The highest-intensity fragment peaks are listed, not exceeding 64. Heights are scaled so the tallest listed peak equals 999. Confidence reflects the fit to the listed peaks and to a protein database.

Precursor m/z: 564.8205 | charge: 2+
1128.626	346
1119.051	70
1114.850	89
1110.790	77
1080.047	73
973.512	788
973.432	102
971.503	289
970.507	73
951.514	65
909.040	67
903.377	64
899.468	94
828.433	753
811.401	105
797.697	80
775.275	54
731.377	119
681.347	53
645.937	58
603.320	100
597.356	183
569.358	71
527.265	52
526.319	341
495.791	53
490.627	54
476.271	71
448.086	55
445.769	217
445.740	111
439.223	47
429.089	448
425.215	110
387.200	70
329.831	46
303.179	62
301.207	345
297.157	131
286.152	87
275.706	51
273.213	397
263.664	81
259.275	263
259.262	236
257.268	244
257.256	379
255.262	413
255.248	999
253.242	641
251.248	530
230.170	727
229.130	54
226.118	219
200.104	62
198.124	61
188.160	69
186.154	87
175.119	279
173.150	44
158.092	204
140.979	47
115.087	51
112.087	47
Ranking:
1. (+229.16)-APQAQTGAR, 99%
PTMs: a TMT 6/10/11-plex tag on the N-terminus | Calculated mass: 1127.6250 Da | Share of listed intensity explained: 37% | Backbone bonds with an ion: 6 of 8
Peak assignments: 112.087: R-NH3 immonium; 158.092: y1-NH3; 175.119: y1; 229.130: y2-NH3; 230.170: tag ion; 273.213: a1; 286.152: y3-NH3; 297.157: int. PQA; 301.207: b1; 303.179: y3; 387.200: y4-NH3; 425.215: int. PQAQ; 526.319: b3; 569.358: a4; 597.356: b4; 603.320: y6; 731.377: y7; 811.401: y8-NH3; 828.433: y8; 1128.626: precursor

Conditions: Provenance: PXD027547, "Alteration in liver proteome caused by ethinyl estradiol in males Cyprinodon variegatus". Organism: Cyprinodon variegatus. Sample conditions: run type: fraction series; material: liver; sex: male; TMT mix: 5 ethinyl estradiol 100 ng/L pools and 5 solvent control (DMSO) pools; time: 7 days exposure. The digestion used trypsin. MS instrument: LTQ Orbitrap Elite.